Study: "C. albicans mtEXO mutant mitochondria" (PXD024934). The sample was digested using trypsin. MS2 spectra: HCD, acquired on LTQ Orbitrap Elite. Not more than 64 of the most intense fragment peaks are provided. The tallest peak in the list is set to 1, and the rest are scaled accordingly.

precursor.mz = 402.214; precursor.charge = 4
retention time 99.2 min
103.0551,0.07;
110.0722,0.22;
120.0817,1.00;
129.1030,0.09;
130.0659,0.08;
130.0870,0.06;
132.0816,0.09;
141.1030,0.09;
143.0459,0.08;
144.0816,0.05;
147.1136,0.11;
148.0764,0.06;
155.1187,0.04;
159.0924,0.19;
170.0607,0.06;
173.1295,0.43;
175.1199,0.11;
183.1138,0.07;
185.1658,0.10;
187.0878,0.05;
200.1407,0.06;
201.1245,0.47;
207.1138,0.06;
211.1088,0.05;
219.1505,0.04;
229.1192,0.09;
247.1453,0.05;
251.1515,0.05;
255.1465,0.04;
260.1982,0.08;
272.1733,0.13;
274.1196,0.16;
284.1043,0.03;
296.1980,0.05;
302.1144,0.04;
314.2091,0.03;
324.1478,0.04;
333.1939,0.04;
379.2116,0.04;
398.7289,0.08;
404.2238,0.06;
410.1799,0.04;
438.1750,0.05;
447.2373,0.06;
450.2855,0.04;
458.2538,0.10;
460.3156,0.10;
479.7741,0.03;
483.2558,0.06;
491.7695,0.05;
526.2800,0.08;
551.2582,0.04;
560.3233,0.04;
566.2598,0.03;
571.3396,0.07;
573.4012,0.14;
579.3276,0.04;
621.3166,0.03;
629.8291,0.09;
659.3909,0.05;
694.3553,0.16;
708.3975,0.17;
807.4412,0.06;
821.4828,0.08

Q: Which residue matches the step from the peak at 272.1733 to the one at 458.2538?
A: A residue mass of 186.0793, that of tryptophan (W), matches the observed gap of 186.0805.

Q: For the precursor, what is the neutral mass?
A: A neutral mass of 1604.827 Da follows from (m/z − 1.00728) × 4.

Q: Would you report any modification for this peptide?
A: No, none to report.

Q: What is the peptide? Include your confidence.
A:
* FSIDANHLHIWPR 0.99

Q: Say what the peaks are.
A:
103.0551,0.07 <?>;
110.0722,0.22 <imm H>;
120.0817,1.00 <imm F>;
129.1030,0.09 <?>;
130.0659,0.08 <?>;
130.0870,0.06 <?>;
132.0816,0.09 <?>;
141.1030,0.09 <?>;
143.0459,0.08 <?>;
144.0816,0.05 <?>;
147.1136,0.11 <?>;
148.0764,0.06 <?>;
155.1187,0.04 <?>;
159.0924,0.19 <imm W>;
170.0607,0.06 <?>;
173.1295,0.43 <?>;
175.1199,0.11 <y(1)>;
183.1138,0.07 <?>;
185.1658,0.10 <?>;
187.0878,0.05 <?>;
200.1407,0.06 <?>;
201.1245,0.47 <?>;
207.1138,0.06 <a(2)>;
211.1088,0.05 <?>;
219.1505,0.04 <?>;
229.1192,0.09 <?>;
247.1453,0.05 <?>;
251.1515,0.05 <?>;
255.1465,0.04 <y(2)-17>;
260.1982,0.08 <?>;
272.1733,0.13 <y(2)>;
274.1196,0.16 <?>;
284.1043,0.03 <?>;
296.1980,0.05 <?>;
302.1144,0.04 <?>;
314.2091,0.03 <?>;
324.1478,0.04 <?>;
333.1939,0.04 <?>;
379.2116,0.04 <?>;
398.7289,0.08 <?>;
404.2238,0.06 <?>;
410.1799,0.04 <?>;
438.1750,0.05 <internal-DANH>;
447.2373,0.06 <?>;
450.2855,0.04 <?>;
458.2538,0.10 <y(3)>;
460.3156,0.10 <?>;
479.7741,0.03 <y(7)^2>;
483.2558,0.06 <?>;
491.7695,0.05 <?>;
526.2800,0.08 <?>;
551.2582,0.04 <?>;
560.3233,0.04 <?>;
566.2598,0.03 <?>;
571.3396,0.07 <y(4)>;
573.4012,0.14 <?>;
579.3276,0.04 <?>;
621.3166,0.03 <y(10)-17^2>;
629.8291,0.09 <y(10)^2>;
659.3909,0.05 <?>;
694.3553,0.16 <?>;
708.3975,0.17 <y(5)>;
807.4412,0.06 <?>;
821.4828,0.08 <y(6)>

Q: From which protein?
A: Kynurenine 3-monooxygenase (BNA4, Q5A7M3), residues 213 to 225.

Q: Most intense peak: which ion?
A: The peak at m/z 120.0817 belongs to imm F, i.e. the immonium ion of phenylalanine.